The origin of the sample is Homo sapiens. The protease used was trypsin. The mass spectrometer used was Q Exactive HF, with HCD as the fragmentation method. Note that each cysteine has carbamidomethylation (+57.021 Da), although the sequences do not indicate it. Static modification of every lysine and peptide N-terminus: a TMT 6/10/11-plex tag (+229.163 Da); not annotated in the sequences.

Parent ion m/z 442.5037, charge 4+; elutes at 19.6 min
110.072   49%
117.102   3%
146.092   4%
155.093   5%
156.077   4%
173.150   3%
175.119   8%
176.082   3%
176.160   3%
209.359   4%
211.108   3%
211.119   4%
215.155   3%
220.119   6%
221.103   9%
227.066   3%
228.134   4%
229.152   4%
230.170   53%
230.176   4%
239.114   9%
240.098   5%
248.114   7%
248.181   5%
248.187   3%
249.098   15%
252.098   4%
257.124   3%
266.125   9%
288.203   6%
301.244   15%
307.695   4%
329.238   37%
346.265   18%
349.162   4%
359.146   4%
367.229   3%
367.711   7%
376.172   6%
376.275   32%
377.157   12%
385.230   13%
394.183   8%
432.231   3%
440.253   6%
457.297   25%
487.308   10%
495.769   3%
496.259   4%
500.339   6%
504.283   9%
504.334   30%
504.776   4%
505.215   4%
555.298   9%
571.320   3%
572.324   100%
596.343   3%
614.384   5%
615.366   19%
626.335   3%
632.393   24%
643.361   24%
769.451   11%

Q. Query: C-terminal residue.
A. K (lysine).

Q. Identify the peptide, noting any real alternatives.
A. VQDAVQQHQQK, secure, 99%

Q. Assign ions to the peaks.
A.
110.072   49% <immonium H>
117.102   3% <none>
146.092   4% <none>
155.093   5% <none>
156.077   4% <none>
173.150   3% <none>
175.119   8% <none>
176.082   3% <none>
176.160   3% <none>
209.359   4% <none>
211.108   3% <none>
211.119   4% <none>
215.155   3% <none>
220.119   6% <none>
221.103   9% <none>
227.066   3% <none>
228.134   4% <internal-VQ>
229.152   4% <none>
230.170   53% <tag ion>
230.176   4% <none>
239.114   9% <none>
240.098   5% <none>
248.114   7% <none>
248.181   5% <none>
248.187   3% <none>
249.098   15% <none>
252.098   4% <none>
257.124   3% <internal-QQ>
266.125   9% <internal-QH>
288.203   6% <none>
301.244   15% <a(1)>
307.695   4% <none>
329.238   37% <b(1)>
346.265   18% <none>
349.162   4% <none>
359.146   4% <none>
367.229   3% <none>
367.711   7% <none>
376.172   6% <none>
376.275   32% <y(1)>
377.157   12% <none>
385.230   13% <y(4) 2+>
394.183   8% <internal-QQH>
432.231   3% <none>
440.253   6% <none>
457.297   25% <b(2)>
487.308   10% <y(2)-NH3>
495.769   3% <none>
496.259   4% <none>
500.339   6% <none>
504.283   9% <none>
504.334   30% <y(2)>
504.776   4% <y(6)-NH3 2+>
505.215   4% <none>
555.298   9% <b(3)-NH3>
571.320   3% <none>
572.324   100% <b(3)>
596.343   3% <none>
614.384   5% <y(3)-H2O>
615.366   19% <y(3)-NH3>
626.335   3% <b(4)-NH3>
632.393   24% <y(3)>
643.361   24% <b(4)>
769.451   11% <y(4)>

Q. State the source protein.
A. ATPase family AAA domain-containing protein 3A (ATAD3A, Q9NVI7), residues 558 to 568.

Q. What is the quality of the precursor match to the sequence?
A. The calculated value is m/z 442.5033, and the resulting error is +0.9 ppm.

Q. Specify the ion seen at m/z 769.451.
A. The signal at m/z 769.451 corresponds to y(4), namely the last 4 residues (HQQK), charge 1+.